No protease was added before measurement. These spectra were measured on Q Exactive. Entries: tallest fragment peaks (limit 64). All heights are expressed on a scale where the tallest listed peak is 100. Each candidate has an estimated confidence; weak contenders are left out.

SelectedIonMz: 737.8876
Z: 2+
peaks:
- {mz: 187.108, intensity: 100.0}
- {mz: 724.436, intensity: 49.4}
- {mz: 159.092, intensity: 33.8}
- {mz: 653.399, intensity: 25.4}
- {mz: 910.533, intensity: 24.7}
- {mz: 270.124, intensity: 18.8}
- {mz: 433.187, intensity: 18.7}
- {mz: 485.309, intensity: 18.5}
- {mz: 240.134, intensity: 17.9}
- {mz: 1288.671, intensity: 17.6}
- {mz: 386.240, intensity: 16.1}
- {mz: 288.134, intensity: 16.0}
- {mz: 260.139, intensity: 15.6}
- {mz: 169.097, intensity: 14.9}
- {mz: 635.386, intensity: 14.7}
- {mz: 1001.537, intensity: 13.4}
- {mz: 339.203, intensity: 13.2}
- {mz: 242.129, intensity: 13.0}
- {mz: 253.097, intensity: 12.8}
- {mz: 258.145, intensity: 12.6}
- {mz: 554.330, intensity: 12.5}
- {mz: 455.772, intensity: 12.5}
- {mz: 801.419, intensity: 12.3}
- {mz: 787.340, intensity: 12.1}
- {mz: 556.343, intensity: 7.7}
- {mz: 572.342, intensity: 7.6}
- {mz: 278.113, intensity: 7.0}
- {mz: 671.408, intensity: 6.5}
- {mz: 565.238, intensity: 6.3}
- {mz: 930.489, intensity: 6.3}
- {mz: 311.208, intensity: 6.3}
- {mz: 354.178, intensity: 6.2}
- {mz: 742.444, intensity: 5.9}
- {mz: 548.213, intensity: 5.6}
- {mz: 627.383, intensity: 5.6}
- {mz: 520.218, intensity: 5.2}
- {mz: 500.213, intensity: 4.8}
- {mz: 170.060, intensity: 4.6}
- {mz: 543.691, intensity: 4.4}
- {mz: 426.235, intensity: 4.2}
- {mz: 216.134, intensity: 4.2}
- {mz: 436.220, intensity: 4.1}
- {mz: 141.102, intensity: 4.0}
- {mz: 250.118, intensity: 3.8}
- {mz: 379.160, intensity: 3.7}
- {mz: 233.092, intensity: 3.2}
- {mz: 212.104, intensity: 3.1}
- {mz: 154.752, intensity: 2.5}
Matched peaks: y2 187.11 | y3 258.15 | y5 485.31 | y6 572.34 | y7 671.41 | y8 742.44 | y10 910.53 | y10^2 455.77 | b2 288.13 | b4 565.24 | b12 1288.67 | y2-H2O 169.10 | y3-H2O 240.13 | y4-H2O 339.20 | y6-H2O 554.33 | y7-H2O 653.40 | y8-H2O 724.44 | b2-H2O 270.12 | b3-H2O 433.19 | b4-NH3 548.21 | b7-NH3 787.34 | a2 260.14 | int. NP 212.10 | int. SK 216.13 | int. YN-CO 250.12 | int. YN 278.11 | int. NPAA 354.18 | int. TYN 379.16 | int. AVSK 386.24 | int. PAAVS 426.24 | imm. W 159.09
Peptide: WTYNPAAVSKVAPA (prob. 99%)
Mods: none | Monoisotopic mass: 1473.7616 Da | Error: -0.7 ppm | Share of listed intensity explained: 80% | Cleavages seen: 8 of 13 | Protein: E3 ubiquitin-protein ligase MIB1 (Mib1, Q80SY4) | Observed mass: 1473.761 Da | Residues the ladder does not order: W1-T2, Y3-N4, P5-A6, K10-V11, P13-A14